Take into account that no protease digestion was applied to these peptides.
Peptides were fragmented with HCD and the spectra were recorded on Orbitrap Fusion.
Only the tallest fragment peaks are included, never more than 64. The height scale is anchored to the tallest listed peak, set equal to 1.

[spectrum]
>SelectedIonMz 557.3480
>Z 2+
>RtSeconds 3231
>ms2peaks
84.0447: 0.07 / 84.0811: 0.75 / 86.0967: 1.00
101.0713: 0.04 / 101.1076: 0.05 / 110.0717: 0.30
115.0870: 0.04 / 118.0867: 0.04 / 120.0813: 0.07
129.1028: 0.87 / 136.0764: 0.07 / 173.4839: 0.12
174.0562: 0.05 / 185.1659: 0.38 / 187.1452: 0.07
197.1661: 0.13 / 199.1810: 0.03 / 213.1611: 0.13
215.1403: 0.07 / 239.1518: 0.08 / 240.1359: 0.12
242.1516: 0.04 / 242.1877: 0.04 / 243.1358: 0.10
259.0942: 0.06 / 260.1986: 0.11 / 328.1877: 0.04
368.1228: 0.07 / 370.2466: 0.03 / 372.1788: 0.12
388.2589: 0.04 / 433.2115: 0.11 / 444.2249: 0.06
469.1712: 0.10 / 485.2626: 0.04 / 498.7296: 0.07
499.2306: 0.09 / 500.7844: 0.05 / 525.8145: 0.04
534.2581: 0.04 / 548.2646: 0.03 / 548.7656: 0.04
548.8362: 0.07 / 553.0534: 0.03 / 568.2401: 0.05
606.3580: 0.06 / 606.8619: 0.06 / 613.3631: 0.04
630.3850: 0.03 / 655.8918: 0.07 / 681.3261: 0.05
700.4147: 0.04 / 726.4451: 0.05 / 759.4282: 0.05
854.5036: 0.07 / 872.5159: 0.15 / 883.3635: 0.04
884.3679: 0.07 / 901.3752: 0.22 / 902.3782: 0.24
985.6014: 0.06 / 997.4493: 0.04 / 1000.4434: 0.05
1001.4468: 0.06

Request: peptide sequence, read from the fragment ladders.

For precursor m/z 557.3480 and charge 2+: neutral mass 1112.681 Da.

Starting from water plus a proton (19.018), the y series reads from the C-terminus:
y2 260.1986: +241.1808 = a mass that would fit K + L/I
y3 388.2589: +128.0603 = Q
y5 630.3850: +242.1261 = a mass that would fit E + L/I, or K + N
y6 759.4282: +129.0432 = E
y7 872.5159: +113.0877 = L/I
y8 985.6014: +113.0855 = L/I
How far from the last y ion to MH+? 128.09 = K

b fragments, read from the N-terminus, starting with one proton (1.007):
b2 242.1877: +241.1804 = a mass that would fit K + L/I
b? 613.3631: +371.1754 = an unread stretch
b? 726.4451: +113.0820 = L/I
b? 854.5036: +128.0585 = Q
Going from the last b ion to the whole peptide (MH+ minus water): 241.17 = a mass that would fit K + L/I

b 613.3631 plus y 630.3850 differs from the neutral mass plus two protons by 129.05 = E

What the steps support is KLLEELQ<gap 241.1808>; they leave the rest open. Read L as L or I.

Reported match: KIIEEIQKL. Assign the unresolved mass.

KL accounts for the 241.1808 gap (calc. 241.179).
The peptide's calculated mass is 1112.681 Da.

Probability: 0.99
Identified fragments:
- imm(L/I), 86.0967
- imm(K-NH3), 84.0811
- y7, 872.5159
- internal IEE, 372.1788
- y2, 260.1986
- prec-NH3^2+, 548.8362
- b7, 854.5036
- imm(E-H2O), 84.0447
- y8, 985.6014
- y6, 759.4282
- b6, 726.4451
- a1, 101.1076
- internal IIEE, 485.2626
- imm(Q), 101.0713
- b2, 242.1877
- b5, 613.3631
- y3, 388.2589
- y3-H2O, 370.2466
- y5, 630.3850